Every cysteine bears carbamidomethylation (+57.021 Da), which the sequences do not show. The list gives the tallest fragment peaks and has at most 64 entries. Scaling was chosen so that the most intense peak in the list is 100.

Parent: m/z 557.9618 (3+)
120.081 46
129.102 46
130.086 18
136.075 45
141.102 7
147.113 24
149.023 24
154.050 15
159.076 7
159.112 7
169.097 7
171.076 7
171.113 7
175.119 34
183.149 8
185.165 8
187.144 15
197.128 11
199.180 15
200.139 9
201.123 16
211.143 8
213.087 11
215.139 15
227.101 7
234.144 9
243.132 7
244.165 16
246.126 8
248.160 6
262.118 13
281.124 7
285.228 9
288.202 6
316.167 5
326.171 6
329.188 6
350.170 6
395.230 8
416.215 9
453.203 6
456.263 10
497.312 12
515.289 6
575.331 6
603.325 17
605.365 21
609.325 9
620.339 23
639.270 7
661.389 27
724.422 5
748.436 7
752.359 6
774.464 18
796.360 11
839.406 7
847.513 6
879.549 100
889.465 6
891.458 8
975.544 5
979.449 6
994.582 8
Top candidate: SM[Oxidation]SVYLQVKPAFASK (confidence 0.90)
Mods: oxidation on M2 | Chemical formula: C76H122N18O22S | Monoisotopic mass: 1670.8702 Da | Precursor neutral mass: 1670.864 Da | Residues whose order the peaks leave open: S1-L6, P10-A13
Interpreted peaks: 120.08 is immonium F | 129.10 is y1-H2O | 130.09 is y1-NH3 | 136.08 is immonium Y | 147.11 is y1 | 171.08 is b2-CH4SO | 234.14 is y2 | 316.17 is PAF internal | 350.17 is SVY internal | 620.34 is y6 | 748.44 is y7 | 847.51 is y8 | 975.54 is y9

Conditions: Biological source: Schistosoma mansoni. Sample details: material: male head; time: adult, 45 days after mouse infection; sex: male. Digest: trypsin.